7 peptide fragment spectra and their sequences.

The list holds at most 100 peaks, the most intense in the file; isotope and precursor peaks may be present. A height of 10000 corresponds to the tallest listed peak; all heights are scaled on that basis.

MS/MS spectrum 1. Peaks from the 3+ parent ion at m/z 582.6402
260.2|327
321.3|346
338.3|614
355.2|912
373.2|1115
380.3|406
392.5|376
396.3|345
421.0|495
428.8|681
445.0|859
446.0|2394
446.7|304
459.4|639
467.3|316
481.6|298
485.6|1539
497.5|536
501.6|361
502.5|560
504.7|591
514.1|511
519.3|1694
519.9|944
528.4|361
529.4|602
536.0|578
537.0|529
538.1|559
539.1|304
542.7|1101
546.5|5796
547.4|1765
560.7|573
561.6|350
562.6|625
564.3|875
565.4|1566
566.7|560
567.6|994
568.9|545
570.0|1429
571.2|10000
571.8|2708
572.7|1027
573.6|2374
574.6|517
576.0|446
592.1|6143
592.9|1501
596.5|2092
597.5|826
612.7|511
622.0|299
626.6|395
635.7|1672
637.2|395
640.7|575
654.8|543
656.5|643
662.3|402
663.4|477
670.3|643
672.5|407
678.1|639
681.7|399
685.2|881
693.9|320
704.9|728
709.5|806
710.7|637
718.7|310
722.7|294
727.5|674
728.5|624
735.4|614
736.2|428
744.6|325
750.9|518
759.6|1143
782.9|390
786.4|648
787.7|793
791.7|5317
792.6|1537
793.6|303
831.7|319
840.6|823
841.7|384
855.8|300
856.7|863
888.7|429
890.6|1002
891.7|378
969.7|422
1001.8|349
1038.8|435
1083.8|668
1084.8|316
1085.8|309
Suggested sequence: RPATAFFVFLEEYR (confidence 95%)
Matched peaks: 338.3 is y2; 446.0 is b8^2; 467.3 is y3; 497.5 is b5; 519.3 is b9^2; 596.5 is y4; 597.5 is y4 isotope; 709.5 is y5; 791.7 is b7; 792.6 is b7 isotope; 856.7 is y6; 890.6 is b8; 891.7 is b8 isotope

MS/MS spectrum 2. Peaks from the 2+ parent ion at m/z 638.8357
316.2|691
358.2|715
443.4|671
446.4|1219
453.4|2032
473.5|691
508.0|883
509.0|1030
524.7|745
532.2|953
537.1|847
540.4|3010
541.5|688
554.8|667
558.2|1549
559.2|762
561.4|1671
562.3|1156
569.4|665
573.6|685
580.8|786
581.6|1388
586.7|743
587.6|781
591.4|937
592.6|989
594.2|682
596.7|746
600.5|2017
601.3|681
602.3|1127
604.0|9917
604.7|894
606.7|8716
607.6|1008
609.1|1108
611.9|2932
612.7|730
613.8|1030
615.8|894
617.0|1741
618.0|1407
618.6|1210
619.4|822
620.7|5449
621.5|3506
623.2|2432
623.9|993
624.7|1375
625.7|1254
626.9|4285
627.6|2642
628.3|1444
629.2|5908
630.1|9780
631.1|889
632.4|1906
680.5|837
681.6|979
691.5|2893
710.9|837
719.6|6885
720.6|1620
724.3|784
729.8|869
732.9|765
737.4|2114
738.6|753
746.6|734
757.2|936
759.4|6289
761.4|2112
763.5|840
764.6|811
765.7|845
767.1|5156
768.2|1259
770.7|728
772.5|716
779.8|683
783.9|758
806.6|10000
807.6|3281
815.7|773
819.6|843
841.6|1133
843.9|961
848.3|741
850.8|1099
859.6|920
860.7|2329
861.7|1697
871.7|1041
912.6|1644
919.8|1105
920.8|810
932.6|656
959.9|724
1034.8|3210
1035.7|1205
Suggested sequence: ELDLSSADVVTK (confidence 99%)
Matched peaks: 358.2 is b3; 443.4 is a4; 446.4 is y4; 453.4 is b4-18; 540.4 is b5-18; 541.5 is b5-18 isotope; 561.4 is y5; 630.1 is precursor-18^2; 632.4 is y6; 719.6 is y7; 720.6 is y7 isotope; 806.6 is y8; 807.6 is y8 isotope; 912.6 is b9-18; 919.8 is y9; 920.8 is y9 isotope; 1034.8 is y10; 1035.7 is y10 isotope

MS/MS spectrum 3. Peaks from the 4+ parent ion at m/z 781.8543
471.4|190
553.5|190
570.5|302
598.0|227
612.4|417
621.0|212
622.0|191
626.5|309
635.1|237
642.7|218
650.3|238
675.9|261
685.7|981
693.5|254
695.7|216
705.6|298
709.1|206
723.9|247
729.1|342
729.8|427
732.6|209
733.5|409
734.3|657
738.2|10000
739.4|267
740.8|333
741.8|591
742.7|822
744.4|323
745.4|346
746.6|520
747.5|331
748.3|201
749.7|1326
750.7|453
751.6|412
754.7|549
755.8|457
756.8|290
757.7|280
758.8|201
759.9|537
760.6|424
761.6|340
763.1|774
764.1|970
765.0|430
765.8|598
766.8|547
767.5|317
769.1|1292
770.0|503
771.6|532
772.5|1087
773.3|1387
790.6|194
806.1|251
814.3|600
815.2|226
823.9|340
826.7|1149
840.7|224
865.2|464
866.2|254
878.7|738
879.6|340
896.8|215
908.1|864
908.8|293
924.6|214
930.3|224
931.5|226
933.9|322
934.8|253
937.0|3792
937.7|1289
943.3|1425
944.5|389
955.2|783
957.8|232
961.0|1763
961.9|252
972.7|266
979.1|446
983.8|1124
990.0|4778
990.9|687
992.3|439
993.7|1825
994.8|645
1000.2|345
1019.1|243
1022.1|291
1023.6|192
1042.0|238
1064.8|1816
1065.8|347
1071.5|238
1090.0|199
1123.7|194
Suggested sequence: ASSASEDIHENVEEEQTNVAVEHEVSER (confidence 98%)
Matched peaks: 685.7 is b13^2 or y12^2; 749.7 is b14^2 or y13^2; 826.7 is y21^3; 908.1 is y23^3; 937.0 is y24^3; 943.3 is y16^2

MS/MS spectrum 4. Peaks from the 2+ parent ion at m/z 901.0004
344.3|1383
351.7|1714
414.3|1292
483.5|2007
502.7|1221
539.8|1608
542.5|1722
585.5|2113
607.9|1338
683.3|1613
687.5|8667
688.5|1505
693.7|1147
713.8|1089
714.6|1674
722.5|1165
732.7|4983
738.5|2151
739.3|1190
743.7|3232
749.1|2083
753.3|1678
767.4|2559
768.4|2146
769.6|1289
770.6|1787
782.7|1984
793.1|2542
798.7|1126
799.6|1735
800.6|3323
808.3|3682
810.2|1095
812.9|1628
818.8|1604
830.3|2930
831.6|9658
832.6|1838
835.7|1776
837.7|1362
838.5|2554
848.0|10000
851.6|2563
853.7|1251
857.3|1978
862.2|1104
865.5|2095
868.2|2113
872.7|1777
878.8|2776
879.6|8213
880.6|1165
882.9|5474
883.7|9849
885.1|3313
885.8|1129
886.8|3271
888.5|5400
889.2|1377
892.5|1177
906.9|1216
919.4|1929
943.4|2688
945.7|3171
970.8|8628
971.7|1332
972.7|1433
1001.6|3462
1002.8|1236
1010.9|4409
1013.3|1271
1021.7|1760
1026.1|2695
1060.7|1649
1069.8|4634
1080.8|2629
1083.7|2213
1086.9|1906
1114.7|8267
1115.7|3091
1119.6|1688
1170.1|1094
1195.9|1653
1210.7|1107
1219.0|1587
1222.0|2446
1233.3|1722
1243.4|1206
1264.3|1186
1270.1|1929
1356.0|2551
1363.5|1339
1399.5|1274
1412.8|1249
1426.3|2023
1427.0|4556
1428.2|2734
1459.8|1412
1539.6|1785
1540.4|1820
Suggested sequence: (+42.01)-M(+15.99)DVQSLVAVLQLALSR (confidence 99%)
Matched peaks: 542.5 is y5-17; 687.5 is y6; 688.5 is y6 isotope; 800.6 is y7; 831.6 is b7; 832.6 is b7 isotope; 970.8 is y9; 971.7 is y9 isotope; 1001.6 is b9; 1002.8 is b9 isotope; 1069.8 is y10; 1114.7 is b10; 1115.7 is b10 isotope; 1356.0 is b12; 1427.0 is b13; 1428.2 is b13 isotope

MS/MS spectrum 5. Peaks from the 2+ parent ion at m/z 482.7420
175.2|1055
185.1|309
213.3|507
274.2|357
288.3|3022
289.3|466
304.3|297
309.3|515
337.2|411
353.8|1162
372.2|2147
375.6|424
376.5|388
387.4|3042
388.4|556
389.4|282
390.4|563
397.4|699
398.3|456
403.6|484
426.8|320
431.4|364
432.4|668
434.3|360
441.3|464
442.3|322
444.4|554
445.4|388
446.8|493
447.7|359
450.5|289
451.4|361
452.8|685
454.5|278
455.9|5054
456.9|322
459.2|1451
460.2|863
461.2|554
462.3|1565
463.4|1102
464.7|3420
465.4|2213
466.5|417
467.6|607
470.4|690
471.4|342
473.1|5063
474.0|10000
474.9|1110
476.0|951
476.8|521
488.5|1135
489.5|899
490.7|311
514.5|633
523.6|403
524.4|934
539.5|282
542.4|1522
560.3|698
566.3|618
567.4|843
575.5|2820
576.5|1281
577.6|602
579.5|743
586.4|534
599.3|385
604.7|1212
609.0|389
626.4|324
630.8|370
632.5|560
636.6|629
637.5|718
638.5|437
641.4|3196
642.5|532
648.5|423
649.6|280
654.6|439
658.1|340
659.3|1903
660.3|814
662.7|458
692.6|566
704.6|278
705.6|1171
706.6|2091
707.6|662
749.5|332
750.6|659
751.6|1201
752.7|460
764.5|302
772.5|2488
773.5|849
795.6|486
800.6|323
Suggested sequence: EEMSTVLR (confidence 99%)
Matched peaks: 175.2 is y1; 288.3 is y2; 353.8 is y6^2; 372.2 is b3-18; 387.4 is y3; 388.4 is y3 isotope; 459.2 is b4-18; 470.4 is y4-18; 474.0 is precursor-18^2; 488.5 is y4; 560.3 is b5-18; 575.5 is y5; 576.5 is y5 isotope; 659.3 is b6-18; 660.3 is b6-18 isotope; 706.6 is y6; 707.6 is y6 isotope; 772.5 is b7-18; 773.5 is b7-18 isotope

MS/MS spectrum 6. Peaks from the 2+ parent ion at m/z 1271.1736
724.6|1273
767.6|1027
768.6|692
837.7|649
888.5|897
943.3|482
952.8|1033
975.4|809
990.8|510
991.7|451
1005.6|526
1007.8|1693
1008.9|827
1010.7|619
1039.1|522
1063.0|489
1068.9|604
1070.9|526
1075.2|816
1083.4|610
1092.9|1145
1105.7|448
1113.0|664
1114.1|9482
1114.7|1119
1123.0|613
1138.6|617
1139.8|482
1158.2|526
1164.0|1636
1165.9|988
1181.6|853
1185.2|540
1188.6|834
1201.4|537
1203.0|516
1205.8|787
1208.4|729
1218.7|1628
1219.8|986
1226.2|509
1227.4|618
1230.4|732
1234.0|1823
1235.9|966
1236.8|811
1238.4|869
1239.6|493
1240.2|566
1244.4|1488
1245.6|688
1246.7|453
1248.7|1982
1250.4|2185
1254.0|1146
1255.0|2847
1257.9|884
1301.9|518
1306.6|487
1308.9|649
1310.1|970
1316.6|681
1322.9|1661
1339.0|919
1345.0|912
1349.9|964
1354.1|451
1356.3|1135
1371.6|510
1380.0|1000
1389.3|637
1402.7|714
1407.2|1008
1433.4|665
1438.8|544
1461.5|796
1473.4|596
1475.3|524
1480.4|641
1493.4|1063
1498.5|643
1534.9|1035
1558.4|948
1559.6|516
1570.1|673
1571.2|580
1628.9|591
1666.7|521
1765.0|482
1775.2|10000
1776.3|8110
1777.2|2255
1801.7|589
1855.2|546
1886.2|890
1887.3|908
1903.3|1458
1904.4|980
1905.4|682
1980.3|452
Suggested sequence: SEVPIIQPGQLADADGLIFGFPTR (confidence 90%)
Matched peaks: 724.6 is y6; 767.6 is b7; 837.7 is y7; 990.8 is y9-17; 1007.8 is y9; 1008.9 is y9 isotope; 1114.1 is y21^2; 1123.0 is y10; 1234.0 is b12; 1308.9 is y12; 1380.0 is y13; 1534.9 is b15; 1775.2 is y17; 1776.3 is y17 isotope; 1886.2 is y18-17; 1887.3 is y18-17 isotope; 1903.3 is y18; 1904.4 is y18 isotope

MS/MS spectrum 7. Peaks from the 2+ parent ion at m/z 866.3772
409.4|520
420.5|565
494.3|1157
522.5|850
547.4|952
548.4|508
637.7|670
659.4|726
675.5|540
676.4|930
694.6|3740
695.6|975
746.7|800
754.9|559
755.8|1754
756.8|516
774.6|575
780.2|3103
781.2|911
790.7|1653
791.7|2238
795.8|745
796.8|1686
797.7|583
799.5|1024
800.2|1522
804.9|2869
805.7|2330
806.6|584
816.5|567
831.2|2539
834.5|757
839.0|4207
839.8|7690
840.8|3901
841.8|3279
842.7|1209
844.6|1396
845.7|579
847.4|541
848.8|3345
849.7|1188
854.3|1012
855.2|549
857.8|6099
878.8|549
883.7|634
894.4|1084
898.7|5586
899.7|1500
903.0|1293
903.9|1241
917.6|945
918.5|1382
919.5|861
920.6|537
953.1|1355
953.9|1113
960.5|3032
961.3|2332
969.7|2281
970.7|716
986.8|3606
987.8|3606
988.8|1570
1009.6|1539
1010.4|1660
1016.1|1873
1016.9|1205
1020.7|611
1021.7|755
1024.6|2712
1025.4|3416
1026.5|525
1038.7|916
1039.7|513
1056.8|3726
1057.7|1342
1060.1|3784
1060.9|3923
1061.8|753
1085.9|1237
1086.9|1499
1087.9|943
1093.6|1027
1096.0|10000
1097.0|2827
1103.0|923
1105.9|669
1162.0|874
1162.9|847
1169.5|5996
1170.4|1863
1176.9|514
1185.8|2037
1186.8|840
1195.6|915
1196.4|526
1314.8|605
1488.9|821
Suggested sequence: QDSSEESAGFGDLFSR (confidence 99%)
Matched peaks: 409.4 is y3; 522.5 is y4; 547.4 is b5; 637.7 is y5; 659.4 is b6-17; 676.4 is b6; 694.6 is y6; 695.6 is y6 isotope; 816.5 is b8-18; 834.5 is b8; 857.8 is precursor-18^2; 898.7 is y8; 899.7 is y8 isotope; 969.7 is y9; 970.7 is y9 isotope; 1020.7 is b10-18; 1021.7 is b10-17; 1038.7 is b10 or y10-18; 1056.8 is y10; 1057.7 is y10 isotope; 1185.8 is y11; 1186.8 is y11 isotope; 1314.8 is y12; 1488.9 is y14

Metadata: organism=Selaginella moellendorffii. The protein sample was treated with trypsin for digestion. Source instrument: Orbitrap Fusion Lumos. MS2 resolution: low (0.5 m/z tolerance).